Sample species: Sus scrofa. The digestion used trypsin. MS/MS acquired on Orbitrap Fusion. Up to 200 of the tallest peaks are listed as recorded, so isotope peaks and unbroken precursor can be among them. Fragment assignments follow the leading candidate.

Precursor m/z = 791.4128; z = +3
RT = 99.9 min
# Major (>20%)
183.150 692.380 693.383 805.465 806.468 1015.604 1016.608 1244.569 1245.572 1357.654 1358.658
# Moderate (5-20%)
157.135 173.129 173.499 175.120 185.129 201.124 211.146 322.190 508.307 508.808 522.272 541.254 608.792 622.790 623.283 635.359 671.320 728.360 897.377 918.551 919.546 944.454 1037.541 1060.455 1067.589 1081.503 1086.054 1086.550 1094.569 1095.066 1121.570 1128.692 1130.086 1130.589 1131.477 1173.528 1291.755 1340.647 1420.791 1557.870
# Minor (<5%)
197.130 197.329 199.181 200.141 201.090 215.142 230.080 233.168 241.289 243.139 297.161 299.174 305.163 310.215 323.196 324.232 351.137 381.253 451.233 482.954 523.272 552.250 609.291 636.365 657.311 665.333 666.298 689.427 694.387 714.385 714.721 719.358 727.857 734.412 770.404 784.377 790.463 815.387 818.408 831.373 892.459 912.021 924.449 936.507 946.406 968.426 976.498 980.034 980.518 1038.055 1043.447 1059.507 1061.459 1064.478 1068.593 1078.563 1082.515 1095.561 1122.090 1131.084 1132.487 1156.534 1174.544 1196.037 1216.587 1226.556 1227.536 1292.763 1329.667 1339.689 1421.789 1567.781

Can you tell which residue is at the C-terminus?
Arginine, R.

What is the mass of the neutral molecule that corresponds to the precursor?
A neutral mass of 2371.217 Da follows from (m/z − 1.00728) × 3.

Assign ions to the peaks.
175.120 -> y1, 322.190 -> y2, 451.233 -> y3, 522.272 -> y4, 635.359 -> y5, 692.380 -> y6, 805.465 -> y7, 918.551 -> y8, 1015.604 -> y9, 508.307 -> y9^2+, 1128.692 -> y10, 1291.755 -> y11, 1420.791 -> y12, 1557.870 -> y13, 936.507 -> y16^2+, 980.034 -> y17^2+, 1037.541 -> y18^2+, 1094.569 -> y19^2+, 1130.086 -> y20^2+, 185.129 -> b2, 299.174 -> b3, 815.387 -> b8, 1081.503 -> b10, 541.254 -> b10^2+, 1244.569 -> b11, 622.790 -> b11^2+, 1357.654 -> b12, 727.857 -> b13^2+, 1567.781 -> b14, 305.163 -> y2-NH3, 1086.054 -> y19-NH3^2+, 1121.570 -> y20-NH3^2+, 1064.478 -> b10-NH3, 1226.556 -> b11-H2O, 1227.536 -> b11-NH3, 1340.647 -> b12-NH3, 157.135 -> a2, 173.129 -> int(SL-CO), 183.150 -> int(LP-CO), 201.090 -> int(AE), 201.124 -> int(SL), 211.146 -> int(LP), 230.080 -> int(ND), 324.232 -> int(LPI), 381.253 -> int(PILG), 323.196 -> y2 isotope, 508.808 -> y9^2+ isotope, 523.272 -> y4 isotope, 636.365 -> y5 isotope, 693.383 -> y6 isotope, 694.387 -> y6 2nd isotope, 728.360 -> b13^2+ isotope, 806.468 -> y7 isotope, 1016.608 -> y9 isotope, 1082.515 -> b10 isotope, 1086.550 -> y19-NH3^2+ isotope, 1095.066 -> y19^2+ isotope, 1095.561 -> y19^2+ 2nd isotope, 1130.589 -> y20^2+ isotope, 1131.084 -> y20^2+ 2nd isotope, 1245.572 -> b11 isotope, 1292.763 -> y11 isotope, 1358.658 -> b12 isotope, 1421.789 -> y12 isotope

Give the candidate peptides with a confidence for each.
IANDSSLNHEYLPILGLAEFR [firm, 99%]

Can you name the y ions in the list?
y1, y2, y3, y4, y5, y6, y7, y8, y9, y10, y11, y12, y13, y16, y17, y18, y19 and y20.